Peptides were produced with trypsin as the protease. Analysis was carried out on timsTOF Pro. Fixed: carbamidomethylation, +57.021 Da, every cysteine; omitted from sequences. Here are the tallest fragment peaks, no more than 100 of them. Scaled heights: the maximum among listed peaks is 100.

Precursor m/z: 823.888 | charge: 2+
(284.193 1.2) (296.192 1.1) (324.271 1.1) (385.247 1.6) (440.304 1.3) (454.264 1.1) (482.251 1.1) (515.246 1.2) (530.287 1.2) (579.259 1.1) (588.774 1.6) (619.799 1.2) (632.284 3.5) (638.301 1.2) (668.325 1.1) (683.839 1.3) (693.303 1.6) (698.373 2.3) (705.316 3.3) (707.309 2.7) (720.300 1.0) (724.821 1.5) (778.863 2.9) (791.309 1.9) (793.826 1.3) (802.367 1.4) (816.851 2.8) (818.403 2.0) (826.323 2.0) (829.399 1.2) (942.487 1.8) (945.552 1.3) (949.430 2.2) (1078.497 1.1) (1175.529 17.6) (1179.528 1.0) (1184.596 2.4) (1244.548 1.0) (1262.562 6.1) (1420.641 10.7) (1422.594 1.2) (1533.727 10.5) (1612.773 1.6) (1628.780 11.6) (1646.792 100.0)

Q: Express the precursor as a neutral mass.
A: (m/z − 1.00728) × 2 = 1645.761 Da.

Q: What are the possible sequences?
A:
1) ILGTSPEMIDTAENR [90%]

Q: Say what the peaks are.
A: 1175.529 [y10] | 1420.641 [y13] | 1533.727 [y14] | 1262.562 [y11] | 705.316 [y6] | 698.373 [b7] | 949.430 [y8] | 818.403 [y7] | 942.487 [b9] | 385.247 [b4] | 829.399 [b8] | 284.193 [b3] | 1078.497 [y9] | 579.259 [y10-H2O(2+)] | 454.264 [b5-H2O] | 1244.548 [y11-H2O]

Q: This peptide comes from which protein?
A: Pyrimidine-specific carbamoyl phosphate synthase-aspartate carbamoyl transferase (PDIGIT_LOCUS124, A0A9W4XFX6), residues 1085 to 1099.

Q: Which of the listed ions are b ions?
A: b3, b4, b7, b8 and b9.

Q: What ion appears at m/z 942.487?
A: The peak at m/z 942.487 is the ion b9, which here means the first 9 residues (ILGTSPEMI), charge 1+.